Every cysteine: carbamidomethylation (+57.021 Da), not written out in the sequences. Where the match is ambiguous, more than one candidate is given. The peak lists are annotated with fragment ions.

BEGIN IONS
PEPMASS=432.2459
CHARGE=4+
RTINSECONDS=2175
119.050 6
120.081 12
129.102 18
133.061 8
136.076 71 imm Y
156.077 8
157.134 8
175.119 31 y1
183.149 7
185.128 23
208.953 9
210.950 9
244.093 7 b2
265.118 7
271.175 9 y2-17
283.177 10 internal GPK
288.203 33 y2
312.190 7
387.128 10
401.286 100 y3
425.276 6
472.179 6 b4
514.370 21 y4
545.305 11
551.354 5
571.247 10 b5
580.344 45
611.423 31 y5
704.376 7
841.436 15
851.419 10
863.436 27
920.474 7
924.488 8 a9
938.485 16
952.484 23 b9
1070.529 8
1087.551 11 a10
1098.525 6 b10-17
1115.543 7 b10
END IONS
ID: DQNNVGPKVYPIILR
Probability: 0.99
Other possibilities: none close
Mods: none; Error: -1.7 ppm; Matched intensity: 57%; Bonds covered: 9 of 14; Precursor neutral mass: 1724.954 Da

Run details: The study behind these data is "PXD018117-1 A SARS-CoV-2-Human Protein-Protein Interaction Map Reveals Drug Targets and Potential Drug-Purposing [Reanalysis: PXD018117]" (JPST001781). Tagged SARS-CoV-2 proteins expressed in human cells, affinity purified with interacting host proteins, digested and analysed by LC-MS/MS on a Q Exactive Plus; results processed with MaxQuant. Protein digestion was performed with trypsin. MS instrument: Q Exactive Plus.